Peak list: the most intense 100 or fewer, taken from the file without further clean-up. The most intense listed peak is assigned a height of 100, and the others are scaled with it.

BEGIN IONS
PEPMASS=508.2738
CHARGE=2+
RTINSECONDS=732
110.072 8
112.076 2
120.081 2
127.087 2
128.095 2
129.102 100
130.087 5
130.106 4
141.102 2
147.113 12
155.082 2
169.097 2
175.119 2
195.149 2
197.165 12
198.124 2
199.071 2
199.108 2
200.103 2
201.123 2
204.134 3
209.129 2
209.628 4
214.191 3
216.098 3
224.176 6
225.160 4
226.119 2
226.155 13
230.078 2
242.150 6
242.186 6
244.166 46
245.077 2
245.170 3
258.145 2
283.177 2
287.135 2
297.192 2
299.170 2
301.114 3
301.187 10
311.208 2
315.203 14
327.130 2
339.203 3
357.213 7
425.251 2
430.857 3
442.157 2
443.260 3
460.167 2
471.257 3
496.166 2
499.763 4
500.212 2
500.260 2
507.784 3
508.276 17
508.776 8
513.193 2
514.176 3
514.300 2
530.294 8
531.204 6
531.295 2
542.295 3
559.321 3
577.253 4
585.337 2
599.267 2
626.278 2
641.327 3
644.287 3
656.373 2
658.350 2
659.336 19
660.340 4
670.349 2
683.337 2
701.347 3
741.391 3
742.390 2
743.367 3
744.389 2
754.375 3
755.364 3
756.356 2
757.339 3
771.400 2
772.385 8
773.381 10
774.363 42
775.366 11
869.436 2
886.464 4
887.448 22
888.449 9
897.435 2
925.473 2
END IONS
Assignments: 147.113 y1 +K, 244.166 y2 +P, 315.203 y3 +A, 443.260 y4 +Q, 530.294 y5 +S, 659.336 y6 +E, 774.363 y7 +N[Deamidated], 887.448 y8 +L, 242.186 b2 +KL, 357.213 b3 +N[Deamidated], 701.347 b6 +ESQ, 772.385 b7 +A, 869.436 b8 +P, 129.102 y1-18, 130.087 y1-17, 226.155 y2-18, 297.192 y3-18, 425.251 y4-18, 641.327 y6-18, 756.356 y7-18, 757.339 y7-17, 224.176 b2-18, 225.160 b2-17, 339.203 b3-18, 683.337 b6-18, 754.375 b7-18, 755.364 b7-17, 214.191 a2, 744.389 a7, 499.763 prec-17(2+), 508.276 prec(2+), 141.102 internal AP-28, 169.097 internal AP, 200.103 internal QA, 216.098 internal SQ, 245.077 internal N[Deamidated]E, 287.135 internal SQA, 460.167 internal N[Deamidated]ESQ, 130.106 y1-18 M+1, 245.170 y2 M+1, 500.260 prec-17(2+) M+1, 508.776 prec(2+) M+1, 531.295 y5 M+1, 660.340 y6 M+1, 775.366 y7 M+1, 888.449 y8 M+1
Likeliest peptide: KLN[Deamidated]ESQAPK
Certainty: 0.99
Not ruled out: nothing close
Molecular formula: C43H74N12O16; Calculated mass: 1014.5346 Da; Precursor mass error: -1.5 ppm; Explained intensity: 73%; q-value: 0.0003; Protein match: Immunoglobulin G-binding protein A (spa, P38507); Protein's organism: Staphylococcus aureus; Residues whose order the peaks leave open: none

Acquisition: Organisms in this study: Caenorhabditis elegans and Homo sapiens. Sample conditions: strain: HEK293; material: cells; extract: anti-HA immunoprecipitate; method: Q Exactive HF, HCD. The proteins had been digested by trypsin. Fragmentation mode: HCD.